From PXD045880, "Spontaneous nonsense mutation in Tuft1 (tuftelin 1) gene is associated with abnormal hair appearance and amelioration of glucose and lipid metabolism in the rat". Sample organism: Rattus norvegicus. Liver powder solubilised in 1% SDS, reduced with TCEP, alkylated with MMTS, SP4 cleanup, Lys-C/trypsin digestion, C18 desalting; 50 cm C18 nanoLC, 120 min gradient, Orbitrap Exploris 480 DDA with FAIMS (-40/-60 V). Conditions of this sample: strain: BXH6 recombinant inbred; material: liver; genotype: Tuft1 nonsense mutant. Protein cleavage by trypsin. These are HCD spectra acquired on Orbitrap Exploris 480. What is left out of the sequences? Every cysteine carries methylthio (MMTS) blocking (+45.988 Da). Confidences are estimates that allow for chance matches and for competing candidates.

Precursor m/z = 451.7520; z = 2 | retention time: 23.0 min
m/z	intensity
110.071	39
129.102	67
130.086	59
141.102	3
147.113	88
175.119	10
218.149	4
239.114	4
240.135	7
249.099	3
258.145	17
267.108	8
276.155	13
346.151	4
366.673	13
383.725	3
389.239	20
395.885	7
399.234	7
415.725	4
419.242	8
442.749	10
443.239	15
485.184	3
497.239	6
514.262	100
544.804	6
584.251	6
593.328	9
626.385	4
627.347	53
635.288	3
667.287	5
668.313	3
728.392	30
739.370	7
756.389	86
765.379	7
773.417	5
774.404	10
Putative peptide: RIEDLEK - 98%
Formula: C38H67N11O14
Calculated mass: 901.4869 Da
Mass error: +2.8 ppm
Intensity explained: 75%
Bond coverage: 4 of 6
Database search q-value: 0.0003
Protein: PRKC apoptosis WT1 regulator protein (Pawr, Q62627)
Taxon: Rattus norvegicus
Stretches of unproven order: R1-E3
Fragment assignments: 129.102 -> y1-H2O, 130.086 -> y1-NH3, 147.113 -> y1, 258.145 -> y2-H2O, 276.155 -> y2, 389.239 -> y3, 399.234 -> b3, 442.749 -> p-H2O++, 443.239 -> p-NH3++, 497.239 -> b4-NH3, 514.262 -> b4, 627.347 -> b5, 728.392 -> a6, 756.389 -> b6